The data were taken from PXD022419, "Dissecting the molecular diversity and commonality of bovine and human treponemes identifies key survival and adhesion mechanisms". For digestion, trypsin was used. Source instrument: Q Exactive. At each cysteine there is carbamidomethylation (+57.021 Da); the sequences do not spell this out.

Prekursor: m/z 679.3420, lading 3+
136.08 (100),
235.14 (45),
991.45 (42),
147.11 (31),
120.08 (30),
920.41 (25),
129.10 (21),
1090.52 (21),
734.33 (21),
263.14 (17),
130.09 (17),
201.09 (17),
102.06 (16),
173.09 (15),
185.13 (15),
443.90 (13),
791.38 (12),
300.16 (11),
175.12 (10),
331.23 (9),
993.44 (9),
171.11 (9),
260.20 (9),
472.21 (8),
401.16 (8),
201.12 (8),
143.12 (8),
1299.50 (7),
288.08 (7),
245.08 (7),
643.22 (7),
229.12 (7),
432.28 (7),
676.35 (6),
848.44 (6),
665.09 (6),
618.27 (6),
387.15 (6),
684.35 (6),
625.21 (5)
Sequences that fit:
#1 YVGDDLALVVAEDDETALK 0.99
PTMs: none
Chemical formula: C89H142N20O34
Monoisotopic mass: 2034.9997 Da
Bond coverage: 11 of 18
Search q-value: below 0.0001
From protein: Selenium-dependent molybdenum hydroxylase 1 (xdh, A0A0B7GUE1)
Residues whose order the peaks leave open: Y1-V2, G3-A7, L8-V9, D14-E15
Peak labels:
136.08 (100) <Y immonium>,
235.14 (45) <a2>,
991.45 (42) <y9>,
147.11 (31) <y1>,
120.08 (30) <unknown>,
920.41 (25) <y8>,
129.10 (21) <y1-H2O>,
1090.52 (21) <y10>,
734.33 (21) <b7>,
263.14 (17) <b2>,
130.09 (17) <y1-NH3>,
201.09 (17) <int(AE)>,
102.06 (16) <E immonium>,
173.09 (15) <int(TA)>,
185.13 (15) <int(LA)>,
443.90 (13) <unknown>,
791.38 (12) <y7>,
300.16 (11) <int(DLA)>,
175.12 (10) <unknown>,
331.23 (9) <y3>,
993.44 (9) <unknown>,
171.11 (9) <int(VA)>,
260.20 (9) <y2>,
472.21 (8) <unknown>,
401.16 (8) <int(GDDL)>,
201.12 (8) <int(DL-CO)>,
143.12 (8) <int(VA-CO)>,
1299.50 (7) <unknown>,
288.08 (7) <int(GDD)>,
245.08 (7) <int(ED)>,
643.22 (7) <unknown>,
229.12 (7) <int(DL)>,
432.28 (7) <y4>,
676.35 (6) <y6>,
848.44 (6) <unknown>,
665.09 (6) <unknown>,
618.27 (6) <unknown>,
387.15 (6) <int(VGDD)>,
684.35 (6) <unknown>,
625.21 (5) <unknown>